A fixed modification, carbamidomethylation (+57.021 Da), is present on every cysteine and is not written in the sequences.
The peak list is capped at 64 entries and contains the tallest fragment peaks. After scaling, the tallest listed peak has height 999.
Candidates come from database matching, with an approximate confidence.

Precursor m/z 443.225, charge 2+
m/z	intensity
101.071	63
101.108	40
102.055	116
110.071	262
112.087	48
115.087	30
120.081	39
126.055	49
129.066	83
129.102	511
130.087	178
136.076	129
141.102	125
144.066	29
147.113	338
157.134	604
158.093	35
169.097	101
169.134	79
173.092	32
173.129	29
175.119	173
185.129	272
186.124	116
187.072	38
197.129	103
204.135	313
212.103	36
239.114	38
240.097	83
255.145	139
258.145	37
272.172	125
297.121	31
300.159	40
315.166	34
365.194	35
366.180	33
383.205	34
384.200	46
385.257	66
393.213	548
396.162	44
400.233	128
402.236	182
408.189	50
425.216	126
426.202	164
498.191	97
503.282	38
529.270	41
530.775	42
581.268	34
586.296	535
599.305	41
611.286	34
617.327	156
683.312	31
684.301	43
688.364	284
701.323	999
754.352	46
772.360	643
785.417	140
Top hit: LADGEQPR
Confidence: 99%
PTMs: none | Elemental formula: C36H60N12O14 | Bonds covered: 7 of 7 | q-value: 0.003 | Species: Bombyx mori | Precursor neutral mass: 884.435 Da | Order taken from the database: none
Annotated peaks:
  175.119 y1
  272.172 y2
  400.233 y3
  529.270 y4
  586.296 y5
  701.323 y6
  772.360 y7
  185.129 b2
  300.159 b3
  158.093 y1-NH3
  255.145 y2-NH3
  383.205 y3-NH3
  683.312 y6-H2O
  684.301 y6-NH3
  754.352 y7-H2O
  157.134 a2
  187.072 internal AD
  101.071 immonium Q
  102.055 immonium E
  112.087 immonium R-NH3

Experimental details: Sample origin: Bombyx mori. Developmental time course of the silkworm Bombyx mori covering egg, larval, pupal and adult stages, profiled by paired proteomics and 3' RNA-seq from the same whole-animal samples. Five pooled replicates per timepoint were measured by label-free single-shot proteomics to characterise stage-specific protein dynamics and compare them with transcripts and with Drosophila melanogaster. Sample details: material: whole animal; time: pupa, day 3 post-pupation; stage: pupa. The proteins had been digested by trypsin. The fragmentation method was HCD, and the measurements were made on Orbitrap Exploris 480.